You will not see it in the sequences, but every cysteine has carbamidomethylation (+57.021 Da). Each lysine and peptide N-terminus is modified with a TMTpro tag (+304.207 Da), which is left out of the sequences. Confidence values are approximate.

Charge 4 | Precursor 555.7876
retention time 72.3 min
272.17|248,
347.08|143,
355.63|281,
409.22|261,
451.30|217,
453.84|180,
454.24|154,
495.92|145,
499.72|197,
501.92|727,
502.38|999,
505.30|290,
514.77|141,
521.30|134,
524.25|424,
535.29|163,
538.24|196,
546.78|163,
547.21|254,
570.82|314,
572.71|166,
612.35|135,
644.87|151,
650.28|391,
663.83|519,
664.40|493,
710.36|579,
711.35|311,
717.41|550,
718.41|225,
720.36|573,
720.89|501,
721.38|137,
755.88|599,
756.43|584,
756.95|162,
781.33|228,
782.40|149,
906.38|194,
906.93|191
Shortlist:
#1 LSPDGSHAAWLAWDHPR [0.99]
Modified residues: only the fixed ones
Chemical formula: C95[13C]7H147N27[15N]2O27
Bonds covered: 12 of 16
Order taken from the database: L1-S2, P3-D4, G5-S6, P16-R17
Matched peaks:
272.17 → y2
409.22 → y3
524.25 → y4
710.36 → y5
355.63 → y5^2+
781.33 → y6
454.24 → y11^3+
501.92 → y13^3+
572.71 → y15^3+
505.30 → b2
717.41 → b4
499.72 → b7^2+
535.29 → b8^2+
570.82 → b9^2+
663.83 → b10^2+
720.36 → b11^2+
755.88 → b12^2+
906.38 → b14^2+
650.28 → b15^3+
711.35 → y5 13C
718.41 → b4 13C
782.40 → y6 13C

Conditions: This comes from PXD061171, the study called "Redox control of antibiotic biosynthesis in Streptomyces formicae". Sample species: Streptomyces formicae. Experimental condition: material: whole-cell biomass; medium: SFM agar; time: 5 days growth. The proteins were cleaved with trypsin. Instrument: Orbitrap Eclipse, CID. Fragment masses are of low resolution, good to about 0.5 m/z.